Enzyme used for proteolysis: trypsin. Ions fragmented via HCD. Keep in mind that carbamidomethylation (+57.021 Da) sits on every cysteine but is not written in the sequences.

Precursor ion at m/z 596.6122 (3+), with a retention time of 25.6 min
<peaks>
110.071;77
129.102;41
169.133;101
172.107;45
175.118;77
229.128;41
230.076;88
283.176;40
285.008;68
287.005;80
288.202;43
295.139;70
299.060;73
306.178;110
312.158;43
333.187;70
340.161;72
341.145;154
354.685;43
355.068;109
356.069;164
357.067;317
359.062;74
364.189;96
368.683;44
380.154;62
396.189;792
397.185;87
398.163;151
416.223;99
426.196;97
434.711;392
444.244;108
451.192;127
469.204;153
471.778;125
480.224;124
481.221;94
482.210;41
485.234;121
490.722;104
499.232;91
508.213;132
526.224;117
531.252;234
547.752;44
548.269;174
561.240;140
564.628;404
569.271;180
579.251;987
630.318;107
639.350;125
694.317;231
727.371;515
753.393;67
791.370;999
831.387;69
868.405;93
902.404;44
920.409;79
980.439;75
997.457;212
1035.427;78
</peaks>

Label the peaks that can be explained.
m/z 175.12: y1+
m/z 229.13: y2-NH3+
m/z 283.18: b3+
m/z 333.19: y3+
m/z 364.19: y7-CH4SO++
m/z 368.68: b7-NH3++
m/z 396.19: y7++
m/z 416.22: y4-CH4SO+
m/z 426.20: b8-NH3++
m/z 434.71: b8++
m/z 480.22: y4+
m/z 490.72: b9-NH3++
m/z 499.23: b9++
m/z 531.25: y5-CH4SO+
m/z 630.32: y6-CH4SO+
m/z 639.35: b6+
m/z 694.32: y6+
m/z 727.37: y7-CH4SO+
m/z 753.39: b7+
m/z 791.37: y7+
m/z 902.40: y8-H2O+
m/z 920.41: y8+
m/z 980.44: b9-NH3+
m/z 997.46: b9+

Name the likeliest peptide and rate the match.
1. PGKENINDEPVDM[+15.9949]SAR - 99%

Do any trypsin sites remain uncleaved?
The count is 1, after K3.

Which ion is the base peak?
m/z 791.370, ion y7+, the last 7 residues (PVDMSAR), charge 1+.

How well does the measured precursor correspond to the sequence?
The theoretical value, m/z 596.6125, yields a relative error of -0.5 ppm.